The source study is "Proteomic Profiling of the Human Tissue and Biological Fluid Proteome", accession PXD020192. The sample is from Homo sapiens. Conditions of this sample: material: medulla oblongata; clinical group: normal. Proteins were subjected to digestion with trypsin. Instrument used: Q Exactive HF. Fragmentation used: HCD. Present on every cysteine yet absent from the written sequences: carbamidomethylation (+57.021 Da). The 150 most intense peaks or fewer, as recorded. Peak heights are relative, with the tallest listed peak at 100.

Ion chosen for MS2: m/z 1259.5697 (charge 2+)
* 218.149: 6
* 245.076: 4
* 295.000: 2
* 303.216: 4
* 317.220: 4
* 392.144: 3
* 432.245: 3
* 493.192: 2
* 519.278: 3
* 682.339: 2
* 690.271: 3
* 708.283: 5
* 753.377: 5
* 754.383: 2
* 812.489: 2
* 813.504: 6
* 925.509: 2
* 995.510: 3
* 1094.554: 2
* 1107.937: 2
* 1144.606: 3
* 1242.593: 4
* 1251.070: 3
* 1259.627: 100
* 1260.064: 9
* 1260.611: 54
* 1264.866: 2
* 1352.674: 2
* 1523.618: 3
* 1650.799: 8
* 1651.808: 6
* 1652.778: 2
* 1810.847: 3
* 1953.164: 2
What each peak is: 218.149 = y2 +AK, 317.220 = y3 +V, 432.245 = y4 +D, 519.278 = y5 +S, 682.339 = y6 +Y, 753.377 = y7 +A, 995.510 = y9 +EI, 1094.554 = y10 +V, 1650.799 = y15, 1810.847 = y16 +C, 245.076 = b2 +DE, 392.144 = b3 +F, 493.192 = b4 +T, 708.283 = b6 +NT, 1523.618 = b13, 690.271 = b6-H2O, 1251.070 = precursor-NH3²⁺, 754.383 = y7 iso1, 1651.808 = y15 iso1
Putative peptide: DEFTNTCPSDKEVEIAYSDVAK - 99%
PTMs: only the fixed ones
Molecular formula: C107H164N26O42S
Calculated mass: 2517.1217 Da
Precursor error: +1.2 ppm
Intensity explained: 26%
Bond coverage: 13 of 21
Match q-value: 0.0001
Protein: Chloride intracellular channel protein 4 (CLIC4, Q9Y696)
Residues: 228-249